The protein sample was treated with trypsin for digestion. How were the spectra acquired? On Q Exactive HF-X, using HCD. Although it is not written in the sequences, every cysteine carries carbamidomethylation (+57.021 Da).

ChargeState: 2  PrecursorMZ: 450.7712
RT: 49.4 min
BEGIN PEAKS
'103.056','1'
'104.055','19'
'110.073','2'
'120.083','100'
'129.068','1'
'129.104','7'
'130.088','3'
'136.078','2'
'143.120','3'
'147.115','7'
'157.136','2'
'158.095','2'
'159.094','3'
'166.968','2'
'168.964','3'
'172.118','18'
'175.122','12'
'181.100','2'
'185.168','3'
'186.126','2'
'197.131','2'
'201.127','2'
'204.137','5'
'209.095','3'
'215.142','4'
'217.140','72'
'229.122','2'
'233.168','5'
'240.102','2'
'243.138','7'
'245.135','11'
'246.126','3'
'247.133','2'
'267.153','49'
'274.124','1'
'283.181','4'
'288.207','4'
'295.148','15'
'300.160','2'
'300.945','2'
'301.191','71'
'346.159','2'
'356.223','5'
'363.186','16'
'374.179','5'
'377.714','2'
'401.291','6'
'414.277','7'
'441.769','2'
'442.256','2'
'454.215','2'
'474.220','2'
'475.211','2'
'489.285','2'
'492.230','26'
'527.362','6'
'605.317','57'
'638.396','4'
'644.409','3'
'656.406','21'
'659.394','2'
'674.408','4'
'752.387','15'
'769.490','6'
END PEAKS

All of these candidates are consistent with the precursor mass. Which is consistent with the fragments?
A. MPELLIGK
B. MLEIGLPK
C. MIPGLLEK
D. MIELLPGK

D

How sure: very strong, 99%
Peak labels: [(147.115, "y1"), (204.137, "y2"), (301.191, "y3"), (414.277, "y4"), (527.362, "y5"), (656.406, "y6"), (769.490, "y7"), (245.135, "b2"), (374.179, "b3"), (129.104, "y1-18"), (130.088, "y1-17"), (186.126, "y2-18"), (283.181, "y3-18"), (638.396, "y6-18"), (217.140, "a2"), (441.769, "precursor-18^2+"), (442.256, "precursor-17^2+"), (356.223, "int. IEL"), (104.055, "imm M")]
Probably mixed in: FFIEGMR (2+), giving y1 175.122, b2 295.148, y3 363.186, y4 492.230, y5 605.317, y6 752.387